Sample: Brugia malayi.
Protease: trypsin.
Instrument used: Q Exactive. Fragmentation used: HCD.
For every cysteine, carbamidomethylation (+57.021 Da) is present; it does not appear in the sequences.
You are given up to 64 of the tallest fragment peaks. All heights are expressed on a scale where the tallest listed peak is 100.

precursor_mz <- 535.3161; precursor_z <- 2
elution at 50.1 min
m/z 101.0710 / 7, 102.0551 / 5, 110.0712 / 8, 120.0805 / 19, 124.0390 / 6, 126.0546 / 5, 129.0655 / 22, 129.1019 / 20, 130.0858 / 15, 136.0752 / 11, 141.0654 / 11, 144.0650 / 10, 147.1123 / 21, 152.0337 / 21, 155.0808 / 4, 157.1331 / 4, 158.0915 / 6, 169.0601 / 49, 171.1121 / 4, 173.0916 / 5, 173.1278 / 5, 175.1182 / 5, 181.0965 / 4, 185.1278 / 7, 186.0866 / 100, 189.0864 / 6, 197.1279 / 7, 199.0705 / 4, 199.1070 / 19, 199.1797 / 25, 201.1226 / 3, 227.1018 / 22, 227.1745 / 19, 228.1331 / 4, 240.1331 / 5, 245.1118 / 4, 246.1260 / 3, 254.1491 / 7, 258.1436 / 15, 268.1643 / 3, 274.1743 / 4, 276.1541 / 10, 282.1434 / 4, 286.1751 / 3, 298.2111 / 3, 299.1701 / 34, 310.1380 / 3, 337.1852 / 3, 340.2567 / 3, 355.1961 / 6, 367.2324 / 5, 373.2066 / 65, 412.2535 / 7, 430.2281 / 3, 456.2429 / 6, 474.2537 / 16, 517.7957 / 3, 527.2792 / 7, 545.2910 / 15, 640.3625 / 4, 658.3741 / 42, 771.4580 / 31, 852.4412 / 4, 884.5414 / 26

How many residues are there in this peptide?
It has 10 residues.

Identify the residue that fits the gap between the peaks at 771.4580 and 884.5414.
The gap equals 113.0834 and corresponds to leucine or isoleucine (L/I), which has a residue mass of 113.0841.

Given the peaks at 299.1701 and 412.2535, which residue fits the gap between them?
Difference 113.0834, in line with leucine or isoleucine (L/I) (residue mass 113.0841).

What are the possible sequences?
- GQLIIATPEK: 99%

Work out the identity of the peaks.
immonium Q 101.0710 | immonium E 102.0551 | y1-H2O 129.1019 | y1-NH3 130.0858 | y1 147.1123 | AT-H2O internal 155.0808 | IA-CO internal 157.1331 | a2 158.0915 | b2-NH3 169.0601 | TP-CO internal 171.1121 | AT internal 173.0916 | TP-H2O internal 181.0965 | IA internal 185.1278 | b2 186.0866 | TP internal 199.1070 | LI-CO internal 199.1797 | PE internal 227.1018 | LI internal 227.1745 | y2-H2O 258.1436 | IAT-H2O internal 268.1643 | y2 276.1541 | b3-NH3 282.1434 | IAT internal 286.1751 | IIA internal 298.2111 | b3 299.1701 | LII internal 340.2567 | y3-H2O 355.1961 | y3 373.2066 | b4 412.2535 | y4-H2O 456.2429 | y4 474.2537 | y5-H2O 527.2792 | y5 545.2910 | y6-H2O 640.3625 | y6 658.3741 | y7 771.4580 | y8 884.5414

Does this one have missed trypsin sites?
Count: 0.

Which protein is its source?
U5 small nuclear ribonucleoprotein 200 kDa helicase (Bma-snrp-200, A0A0H5S2Y0), residues 1431 to 1440.

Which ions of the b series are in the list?
b2, b3 and b4.

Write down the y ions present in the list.
y1, y2, y3, y4, y5, y6, y7 and y8.